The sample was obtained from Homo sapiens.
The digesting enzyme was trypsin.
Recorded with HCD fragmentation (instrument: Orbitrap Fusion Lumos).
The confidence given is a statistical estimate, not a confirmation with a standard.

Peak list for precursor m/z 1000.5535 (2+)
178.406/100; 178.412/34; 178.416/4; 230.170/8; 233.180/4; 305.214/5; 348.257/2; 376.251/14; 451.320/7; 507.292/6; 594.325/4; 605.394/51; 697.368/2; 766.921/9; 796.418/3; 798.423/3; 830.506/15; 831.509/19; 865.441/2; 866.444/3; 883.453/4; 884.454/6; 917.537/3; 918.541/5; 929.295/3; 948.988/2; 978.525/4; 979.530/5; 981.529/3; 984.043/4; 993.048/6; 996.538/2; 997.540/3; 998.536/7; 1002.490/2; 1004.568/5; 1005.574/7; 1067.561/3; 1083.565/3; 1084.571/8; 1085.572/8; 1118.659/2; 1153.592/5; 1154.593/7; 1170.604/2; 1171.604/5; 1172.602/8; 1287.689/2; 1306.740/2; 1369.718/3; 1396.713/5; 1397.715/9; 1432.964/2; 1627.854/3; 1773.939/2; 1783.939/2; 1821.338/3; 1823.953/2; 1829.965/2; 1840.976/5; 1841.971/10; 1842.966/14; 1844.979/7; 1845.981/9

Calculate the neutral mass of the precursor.
1999.092 Da, calculated as (m/z − 1.00728) × 2.

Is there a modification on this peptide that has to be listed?
The answer is yes: a TMTpro tag on the N-terminus and a TMTpro tag on K14.

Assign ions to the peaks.
451.320 → y1
605.394 → y3
830.506 → y5
917.537 → y6
1004.568 → y7
376.251 → b1
507.292 → b2
594.325 → b3
796.418 → b5
883.453 → b6
996.538 → b7
1083.565 → b8
1170.604 → b9
865.441 → b6-18
978.525 → b7-18
348.257 → a1
305.214 → cleaved tag

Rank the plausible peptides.
1. [TMTpro]-AMSTTSISSPQPGK[TMTpro] [99%]

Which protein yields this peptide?
Drebrin-like protein (DBNL, Q9UJU6), residues 267 to 280.

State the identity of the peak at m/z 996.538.
Ion b7 is the peak at m/z 996.538: the first 7 residues (AMSTTSI), charge 1+.